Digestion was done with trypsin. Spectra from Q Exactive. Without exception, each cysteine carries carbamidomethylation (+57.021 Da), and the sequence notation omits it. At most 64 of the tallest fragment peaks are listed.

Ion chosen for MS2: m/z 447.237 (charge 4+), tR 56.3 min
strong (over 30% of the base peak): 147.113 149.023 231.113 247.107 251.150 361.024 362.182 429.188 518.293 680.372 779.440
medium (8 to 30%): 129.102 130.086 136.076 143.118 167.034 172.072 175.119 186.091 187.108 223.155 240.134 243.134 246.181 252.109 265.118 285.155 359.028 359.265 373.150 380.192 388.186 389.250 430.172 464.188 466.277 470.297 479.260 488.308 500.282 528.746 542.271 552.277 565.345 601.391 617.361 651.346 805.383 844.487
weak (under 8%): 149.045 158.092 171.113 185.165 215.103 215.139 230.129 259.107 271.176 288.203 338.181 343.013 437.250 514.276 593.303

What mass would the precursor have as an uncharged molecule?
1784.919 Da, where the mass equals 4 times (m/z − 1.00728).

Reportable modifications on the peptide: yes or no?
None to report.

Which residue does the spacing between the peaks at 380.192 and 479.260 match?
The observed gap, 99.068, agrees with the residue mass of valine (V), 99.068.

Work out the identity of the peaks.
518.293 y4
251.150 b2
362.182 b3-H2O
175.119 y1
389.250 y3
380.192 b3
223.155 a2
479.260 b4
617.361 y5
500.282 y4-H2O
464.188 internal-NPDH
528.746 b9²⁺
844.487 y7
805.383 b7
240.134 b4²⁺
288.203 y2
593.303 b5
158.092 y1-NH3
271.176 y2-NH3

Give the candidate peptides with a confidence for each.
1) HLEVNPDHNIVETLR 99%

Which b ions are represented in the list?
b2, b3, b4, b5, b7 and b9.

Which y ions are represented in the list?
y1, y2, y3, y4, y5 and y7.

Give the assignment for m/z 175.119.
m/z 175.119 corresponds to y1, i.e. the last residue (R), charge 1+.

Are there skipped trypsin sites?
No missed sites.